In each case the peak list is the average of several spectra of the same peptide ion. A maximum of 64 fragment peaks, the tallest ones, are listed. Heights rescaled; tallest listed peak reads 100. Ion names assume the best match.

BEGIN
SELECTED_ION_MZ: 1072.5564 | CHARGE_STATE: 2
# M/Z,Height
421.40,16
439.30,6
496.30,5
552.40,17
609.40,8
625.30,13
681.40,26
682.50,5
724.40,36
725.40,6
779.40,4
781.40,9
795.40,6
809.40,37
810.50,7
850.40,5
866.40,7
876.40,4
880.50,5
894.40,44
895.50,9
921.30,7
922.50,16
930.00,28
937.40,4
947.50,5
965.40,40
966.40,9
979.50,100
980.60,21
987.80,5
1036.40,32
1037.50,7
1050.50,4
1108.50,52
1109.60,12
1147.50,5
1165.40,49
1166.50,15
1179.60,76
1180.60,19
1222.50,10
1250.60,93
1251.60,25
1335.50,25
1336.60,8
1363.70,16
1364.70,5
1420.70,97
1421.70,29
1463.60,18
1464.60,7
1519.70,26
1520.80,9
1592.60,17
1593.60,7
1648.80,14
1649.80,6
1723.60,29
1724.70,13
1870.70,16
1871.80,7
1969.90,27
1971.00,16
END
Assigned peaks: 979.50 = y8, 1420.70 = y13, 1250.60 = y11, 1179.60 = y10, 1108.50 = y9, 1165.40 = b12, 894.40 = b9, 965.40 = b10, 809.40 = y6, 724.40 = b7, 1036.40 = b11, 1723.60 = b17, 1421.70 = y13 isotope, 930.00 = y17++, 1969.90 = b19, 681.40 = y5, 1519.70 = y14, 1335.50 = b14, 1251.60 = y11 isotope, 980.60 = y8 isotope, 1180.60 = y10 isotope, 1463.60 = b15, 552.40 = y4, 1592.60 = b16, 421.40 = y3, 1363.70 = y12, 922.50 = y7, 1971.00 = b19 isotope, 1870.70 = b18, 1166.50 = b12 isotope, 1648.80 = y15, 625.30 = b6, 1724.70 = b17 isotope, 1109.60 = y9 isotope, 1222.50 = b13, 1520.80 = y14 isotope, 781.40 = b8, 895.50 = b9 isotope, 966.40 = b10 isotope, 1336.60 = b14 isotope, 1037.50 = b11 isotope, 1871.80 = b18 isotope, 1593.60 = b16 isotope, 866.40 = a9, 1464.60 = b15 isotope, 810.50 = y6 isotope, 725.40 = b7 isotope, 1649.80 = y15 isotope, 987.80 = y18++, 1364.70 = y12 isotope, 947.50 = b10-H2O, 496.30 = b5, 1147.50 = b12-H2O, 876.40 = b9-H2O, 937.40 = a10
ID: VADPIEVGIAAEGLQEMFVR (prob. 0.99)
Mods: none
Formula: C95H154N24O30S
Calculated mass: 2143.0983 Da
Intensity explained: 96%
Bond coverage: 17 of 19
Protein match: Vitellogenin-1 (VTG1, P87498)
Protein positions: 674-693
Species: Gallus gallus
Order taken from the database: V1-A2, P4-I5

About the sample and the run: The analysed material came from Gallus gallus. Fragmentation by CID. The fragment scans are low resolution (about ±0.5 m/z).